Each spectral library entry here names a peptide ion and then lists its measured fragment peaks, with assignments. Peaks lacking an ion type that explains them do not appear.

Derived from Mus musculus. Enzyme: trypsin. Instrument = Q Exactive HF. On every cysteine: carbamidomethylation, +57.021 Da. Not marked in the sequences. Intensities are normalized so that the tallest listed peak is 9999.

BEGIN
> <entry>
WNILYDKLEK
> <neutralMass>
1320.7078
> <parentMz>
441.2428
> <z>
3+
[129.102,5329] "y1-H2O"
[130.087,1927] "y1-NH3"
[136.076,9999] "imm Y"
[147.113,1994] "y1"
[159.092,8807] "imm W"
[258.146,1309] "y2-H2O"
[276.156,409] "y2"
[284.104,2015] "b2-NH3"
[341.219,381] "int. NIL"
[389.238,1846] "y3"
[397.184,436] "b3-NH3"
[407.191,434] "int. YDK"
[517.333,1407] "y4"
[520.273,812] "int. LYDK"
[615.347,603] "y5-NH3"
[632.364,864] "y5"
[795.418,1852] "y6"
[908.504,739] "y7"
END
Probability correct: 0.99

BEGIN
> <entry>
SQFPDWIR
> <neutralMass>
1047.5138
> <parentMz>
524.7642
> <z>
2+
[101.071,761] "imm Q"
[112.087,418] "imm R-NH3"
[120.081,5722] "imm F"
[158.093,677] "y1-NH3"
[175.119,4448] "y1"
[188.103,517] "a2"
[198.088,288] "b2-H2O"
[199.072,1168] "b2-NH3"
[213.087,1136] "int. PD"
[216.098,6327] "b2"
[271.176,526] "y2-NH3"
[288.203,297] "y2"
[360.154,299] "int. FPD"
[363.164,222] "b3"
[399.166,1719] "int. PDW"
[457.254,656] "y3-NH3"
[474.282,8144] "y3"
[572.281,747] "y4-NH3"
[589.307,2217] "y4"
[669.335,1018] "y5-NH3"
[686.362,9999] "y5"
[833.435,4218] "y6"
END
Probability correct: 0.99